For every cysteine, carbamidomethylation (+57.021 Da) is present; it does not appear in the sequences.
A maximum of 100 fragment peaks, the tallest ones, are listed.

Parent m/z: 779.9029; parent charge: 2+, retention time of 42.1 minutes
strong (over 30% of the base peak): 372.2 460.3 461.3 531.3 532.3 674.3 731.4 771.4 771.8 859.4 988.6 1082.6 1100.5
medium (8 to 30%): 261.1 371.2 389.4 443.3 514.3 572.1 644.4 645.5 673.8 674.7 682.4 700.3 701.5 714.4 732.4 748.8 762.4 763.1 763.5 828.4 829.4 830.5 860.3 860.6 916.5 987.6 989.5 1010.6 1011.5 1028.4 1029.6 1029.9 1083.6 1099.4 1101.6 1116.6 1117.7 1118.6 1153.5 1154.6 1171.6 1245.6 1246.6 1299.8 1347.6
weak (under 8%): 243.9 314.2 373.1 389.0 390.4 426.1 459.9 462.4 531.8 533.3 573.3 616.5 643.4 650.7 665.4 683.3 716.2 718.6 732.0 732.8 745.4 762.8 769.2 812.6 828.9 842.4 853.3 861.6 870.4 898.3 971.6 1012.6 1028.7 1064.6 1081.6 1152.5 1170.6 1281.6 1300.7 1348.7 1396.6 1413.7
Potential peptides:
1. VLTEEQQSLAAQNK (confidence 0.99)
Mods: none
Molecular formula: C65H111N19O25
Intensity explained: 52%
Backbone bonds with an ion: 11 of 13
From protein: Chromatin-remodeling complex ATPase (AB1Y20_006563, A0AB34IYG2)
Location: 163-176
Organism: Prymnesium parvum
Stretches of unproven order: V1-L2, N13-K14
Annotation:
y2	261.1
b3	314.2
y3-18	371.2
y3-17	372.2
y3-17 13C	373.1
y3	389.4
y3 13C	390.4
b4	443.3
y4	460.3
y5-17	514.3
y5	531.3
y6	644.4
y12^2	674.3
b6-18	682.4
b6	700.3
y7-17	714.4
y7	731.4
p-18^2	771.4
p-17^2	771.8
b7	828.4
y8-17	842.4
y8	859.4
y8 13C	860.3
b8-17	898.3
y9	987.6
b9-18	1010.6
b9-17	1011.5
b9-17 13C	1012.6
b9	1028.4
b10-18	1081.6
b10-17	1082.6
b10-17 13C	1083.6
y10	1116.6
b11-18	1152.5
b11-17	1153.5
b11-17 13C	1154.6
b11	1170.6
y11	1245.6
b12-17	1281.6

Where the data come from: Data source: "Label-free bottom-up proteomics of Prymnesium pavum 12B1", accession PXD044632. Sample organism: Prymnesium parvum. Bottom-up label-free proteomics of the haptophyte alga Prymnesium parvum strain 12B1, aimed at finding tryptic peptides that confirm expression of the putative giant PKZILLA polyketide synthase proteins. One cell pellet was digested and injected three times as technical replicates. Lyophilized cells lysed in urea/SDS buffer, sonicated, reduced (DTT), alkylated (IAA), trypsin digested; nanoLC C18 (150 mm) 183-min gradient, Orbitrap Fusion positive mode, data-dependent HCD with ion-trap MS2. Conditions of this sample: strain: 12B1; material: lyophilized cell pellet; extract: tryptic peptides (urea/SDS lysate). Digest: trypsin. Instrument and fragmentation method: Orbitrap Fusion, CID. Expect fragment mass errors of up to 0.5 m/z.